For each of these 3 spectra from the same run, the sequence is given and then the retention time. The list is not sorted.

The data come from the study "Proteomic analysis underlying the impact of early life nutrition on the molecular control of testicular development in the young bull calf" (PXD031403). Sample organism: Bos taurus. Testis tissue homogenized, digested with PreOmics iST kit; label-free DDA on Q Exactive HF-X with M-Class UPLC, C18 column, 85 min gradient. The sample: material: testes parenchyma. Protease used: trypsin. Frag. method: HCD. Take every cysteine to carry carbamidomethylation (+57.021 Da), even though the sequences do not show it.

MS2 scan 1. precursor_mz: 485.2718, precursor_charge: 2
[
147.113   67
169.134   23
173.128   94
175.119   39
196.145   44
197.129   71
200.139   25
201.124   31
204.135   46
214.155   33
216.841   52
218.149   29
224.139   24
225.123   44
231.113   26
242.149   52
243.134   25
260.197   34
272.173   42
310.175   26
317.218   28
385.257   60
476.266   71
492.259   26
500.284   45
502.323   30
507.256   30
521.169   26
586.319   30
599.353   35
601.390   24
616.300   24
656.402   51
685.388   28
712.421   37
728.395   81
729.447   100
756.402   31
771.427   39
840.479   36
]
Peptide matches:
  QIEVDIPR (99%)
Fragment assignments: 175.12 = y(1), 214.16 = a(2), 224.14 = b(2)-H2O, 225.12 = b(2)-NH3, 242.15 = b(2), 272.17 = y(2), 385.26 = y(3), 476.27 = p-H2O++, 500.28 = y(4), 599.35 = y(5), 728.40 = y(6)
Elution time: 55.8 minutes

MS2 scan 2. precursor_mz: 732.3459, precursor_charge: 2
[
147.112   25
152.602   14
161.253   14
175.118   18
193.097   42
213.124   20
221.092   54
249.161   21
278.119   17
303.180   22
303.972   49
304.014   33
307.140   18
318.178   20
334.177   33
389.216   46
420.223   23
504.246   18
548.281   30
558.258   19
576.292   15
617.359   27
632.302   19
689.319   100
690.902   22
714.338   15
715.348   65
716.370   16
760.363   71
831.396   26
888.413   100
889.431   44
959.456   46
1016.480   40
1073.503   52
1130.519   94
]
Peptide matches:
  GYLGGGAGAAGGADAGNK (99%)
Fragment assignments: 147.11 = y(1), 193.10 = a(2), 221.09 = b(2), 318.18 = y(3), 334.18 = b(3), 389.22 = y(4), 504.25 = y(5), 632.30 = y(7), 689.32 = y(8), 760.36 = y(9), 831.40 = y(10), 888.41 = y(11), 959.46 = y(12), 1016.48 = y(13), 1073.50 = y(14), 1130.52 = y(15)
Elution time: 29.2 minutes

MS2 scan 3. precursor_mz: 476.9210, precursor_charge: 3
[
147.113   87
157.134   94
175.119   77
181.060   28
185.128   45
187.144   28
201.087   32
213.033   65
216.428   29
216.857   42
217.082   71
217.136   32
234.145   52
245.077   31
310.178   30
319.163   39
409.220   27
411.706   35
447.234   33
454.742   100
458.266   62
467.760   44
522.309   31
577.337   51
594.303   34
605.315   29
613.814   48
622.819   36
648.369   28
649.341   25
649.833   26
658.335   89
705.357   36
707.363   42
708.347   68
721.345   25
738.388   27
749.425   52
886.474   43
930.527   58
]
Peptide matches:
  LAETQHTAPSFVK (99%)
Fragment assignments: 147.11 = y(1), 157.13 = a(2), 185.13 = b(2), 577.34 = y(5), 613.81 = y(11)-H2O++, 622.82 = y(11)++, 648.37 = y(6), 649.34 = y(12)-H2O++, 649.83 = y(12)-NH3++, 658.34 = y(12)++, 749.43 = y(7), 886.47 = y(8)
Elution time: 36.0 minutes